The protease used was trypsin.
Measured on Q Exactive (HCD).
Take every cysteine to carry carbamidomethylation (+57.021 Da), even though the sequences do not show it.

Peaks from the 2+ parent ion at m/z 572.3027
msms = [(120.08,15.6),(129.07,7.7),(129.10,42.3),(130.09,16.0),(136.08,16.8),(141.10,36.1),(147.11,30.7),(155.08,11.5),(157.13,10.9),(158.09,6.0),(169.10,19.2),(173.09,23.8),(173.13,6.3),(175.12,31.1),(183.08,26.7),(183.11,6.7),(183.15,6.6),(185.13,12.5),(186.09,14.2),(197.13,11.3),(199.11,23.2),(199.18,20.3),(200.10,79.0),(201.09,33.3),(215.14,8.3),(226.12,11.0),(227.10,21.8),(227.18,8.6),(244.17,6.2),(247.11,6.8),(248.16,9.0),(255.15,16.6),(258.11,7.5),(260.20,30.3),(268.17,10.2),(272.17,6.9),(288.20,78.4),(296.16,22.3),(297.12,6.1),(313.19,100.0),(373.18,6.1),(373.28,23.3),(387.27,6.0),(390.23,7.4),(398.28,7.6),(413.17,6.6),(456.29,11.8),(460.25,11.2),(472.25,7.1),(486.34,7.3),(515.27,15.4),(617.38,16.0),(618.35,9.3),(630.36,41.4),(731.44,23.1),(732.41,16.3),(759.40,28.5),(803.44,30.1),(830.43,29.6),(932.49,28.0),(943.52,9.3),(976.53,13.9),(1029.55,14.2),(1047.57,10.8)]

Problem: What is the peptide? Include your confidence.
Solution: EALAEGLGDLR - 0.99

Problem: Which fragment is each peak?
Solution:
  158.09 y1-NH3
  173.09 a2
  175.12 y1
  183.08 b2-H2O
  201.09 b2
  258.11 int AEG
  288.20 y2
  296.16 b3-H2O
  460.25 y4
  630.36 y6
  759.40 y7
  830.43 y8
  943.52 y9